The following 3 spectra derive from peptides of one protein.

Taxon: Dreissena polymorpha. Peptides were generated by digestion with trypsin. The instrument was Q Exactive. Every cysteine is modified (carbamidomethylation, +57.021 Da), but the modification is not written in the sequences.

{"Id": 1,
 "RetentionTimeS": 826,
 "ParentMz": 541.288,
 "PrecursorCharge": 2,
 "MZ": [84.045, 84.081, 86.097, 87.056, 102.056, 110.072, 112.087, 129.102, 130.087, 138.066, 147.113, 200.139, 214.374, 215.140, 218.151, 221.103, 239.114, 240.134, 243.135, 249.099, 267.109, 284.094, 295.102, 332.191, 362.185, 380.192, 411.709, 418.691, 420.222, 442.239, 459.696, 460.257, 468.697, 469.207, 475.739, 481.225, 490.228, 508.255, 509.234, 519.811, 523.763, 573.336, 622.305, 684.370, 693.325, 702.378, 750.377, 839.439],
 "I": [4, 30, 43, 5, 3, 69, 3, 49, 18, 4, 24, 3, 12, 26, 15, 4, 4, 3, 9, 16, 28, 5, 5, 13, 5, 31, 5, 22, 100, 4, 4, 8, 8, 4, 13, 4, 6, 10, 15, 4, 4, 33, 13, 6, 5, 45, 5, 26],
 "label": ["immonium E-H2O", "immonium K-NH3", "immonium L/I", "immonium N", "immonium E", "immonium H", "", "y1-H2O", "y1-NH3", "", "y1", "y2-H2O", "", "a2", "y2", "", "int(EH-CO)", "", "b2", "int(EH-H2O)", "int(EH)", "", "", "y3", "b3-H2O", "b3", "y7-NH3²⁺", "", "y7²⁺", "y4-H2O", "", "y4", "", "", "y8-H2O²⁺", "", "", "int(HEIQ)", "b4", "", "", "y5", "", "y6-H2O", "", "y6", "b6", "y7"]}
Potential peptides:
1. LEHEIQNAK | very strong

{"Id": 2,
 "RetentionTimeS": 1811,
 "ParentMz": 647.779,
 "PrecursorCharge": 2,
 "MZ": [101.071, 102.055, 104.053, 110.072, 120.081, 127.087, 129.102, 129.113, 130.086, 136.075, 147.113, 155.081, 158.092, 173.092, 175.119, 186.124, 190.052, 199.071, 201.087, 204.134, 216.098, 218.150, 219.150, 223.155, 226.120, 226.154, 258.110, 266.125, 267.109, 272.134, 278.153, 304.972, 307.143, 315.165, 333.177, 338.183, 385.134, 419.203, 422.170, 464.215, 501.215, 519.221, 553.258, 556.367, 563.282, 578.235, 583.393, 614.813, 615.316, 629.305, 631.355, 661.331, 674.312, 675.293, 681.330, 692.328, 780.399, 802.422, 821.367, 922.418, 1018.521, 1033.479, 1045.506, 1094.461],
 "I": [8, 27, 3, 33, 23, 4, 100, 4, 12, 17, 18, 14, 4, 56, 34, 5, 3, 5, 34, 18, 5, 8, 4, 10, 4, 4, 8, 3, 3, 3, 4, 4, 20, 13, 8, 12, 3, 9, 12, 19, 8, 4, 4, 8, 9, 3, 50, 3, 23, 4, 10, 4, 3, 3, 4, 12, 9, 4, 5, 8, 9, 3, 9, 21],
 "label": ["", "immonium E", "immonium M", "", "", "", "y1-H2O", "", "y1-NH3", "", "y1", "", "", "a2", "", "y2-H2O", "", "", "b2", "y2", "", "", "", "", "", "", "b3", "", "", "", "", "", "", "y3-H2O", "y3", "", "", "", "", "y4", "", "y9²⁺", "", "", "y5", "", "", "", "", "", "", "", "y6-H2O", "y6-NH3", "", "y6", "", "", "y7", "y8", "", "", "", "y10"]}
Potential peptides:
1. AEGDTEEVMEGK | very strong

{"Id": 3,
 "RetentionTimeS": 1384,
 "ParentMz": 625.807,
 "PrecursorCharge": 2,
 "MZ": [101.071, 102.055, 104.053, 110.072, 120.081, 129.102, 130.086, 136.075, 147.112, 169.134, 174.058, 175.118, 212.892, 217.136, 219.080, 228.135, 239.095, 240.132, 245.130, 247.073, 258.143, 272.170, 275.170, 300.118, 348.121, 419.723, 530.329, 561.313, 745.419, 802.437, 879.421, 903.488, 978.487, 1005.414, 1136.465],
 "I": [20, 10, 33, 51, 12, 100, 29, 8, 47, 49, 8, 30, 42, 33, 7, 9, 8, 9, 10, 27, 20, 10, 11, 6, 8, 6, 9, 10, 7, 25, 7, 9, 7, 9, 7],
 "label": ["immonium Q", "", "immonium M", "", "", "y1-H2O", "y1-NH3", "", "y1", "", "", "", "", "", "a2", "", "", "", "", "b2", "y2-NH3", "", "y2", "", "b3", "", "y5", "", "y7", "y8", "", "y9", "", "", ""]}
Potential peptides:
1. MDTTGSQGVVQK | very strong

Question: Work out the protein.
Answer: Integrin beta (DPMN_058426, A0A9D4HFH2).

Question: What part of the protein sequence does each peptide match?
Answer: MDTTGSQGVVQK (359-370), AEGDTEEVMEGK (510-521), LEHEIQNAK (761-769).

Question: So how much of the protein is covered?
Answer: 33 of 795 amino acid residues (4%).